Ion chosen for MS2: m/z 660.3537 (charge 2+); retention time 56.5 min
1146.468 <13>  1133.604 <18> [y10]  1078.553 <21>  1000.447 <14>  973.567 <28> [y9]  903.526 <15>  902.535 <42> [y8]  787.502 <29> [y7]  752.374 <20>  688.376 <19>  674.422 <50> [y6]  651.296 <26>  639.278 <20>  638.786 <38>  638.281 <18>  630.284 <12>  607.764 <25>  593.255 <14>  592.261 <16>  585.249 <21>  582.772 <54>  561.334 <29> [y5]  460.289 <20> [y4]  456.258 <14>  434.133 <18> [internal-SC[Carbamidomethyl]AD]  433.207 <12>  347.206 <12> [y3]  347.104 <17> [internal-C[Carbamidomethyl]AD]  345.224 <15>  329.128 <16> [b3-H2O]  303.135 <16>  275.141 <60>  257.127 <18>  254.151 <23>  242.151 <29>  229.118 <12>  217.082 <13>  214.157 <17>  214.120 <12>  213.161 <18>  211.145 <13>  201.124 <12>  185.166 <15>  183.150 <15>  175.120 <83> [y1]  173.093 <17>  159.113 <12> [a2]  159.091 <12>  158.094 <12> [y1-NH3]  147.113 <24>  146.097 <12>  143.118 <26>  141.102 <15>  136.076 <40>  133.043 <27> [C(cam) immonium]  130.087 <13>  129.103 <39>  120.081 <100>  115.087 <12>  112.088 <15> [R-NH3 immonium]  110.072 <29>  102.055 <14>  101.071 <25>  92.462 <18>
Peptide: VSC[Carbamidomethyl]ADIITLATR (prob. 99%)
Molecular formula: C55H98N16O19S
Monoisotopic mass: 1318.6915 Da
Cleavages seen: 9 of 11

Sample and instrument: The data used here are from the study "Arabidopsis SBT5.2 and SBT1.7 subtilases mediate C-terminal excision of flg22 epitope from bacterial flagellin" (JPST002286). Digestion protease: trypsin. Acquisition details: instrument Q Exactive, fragmentation HCD.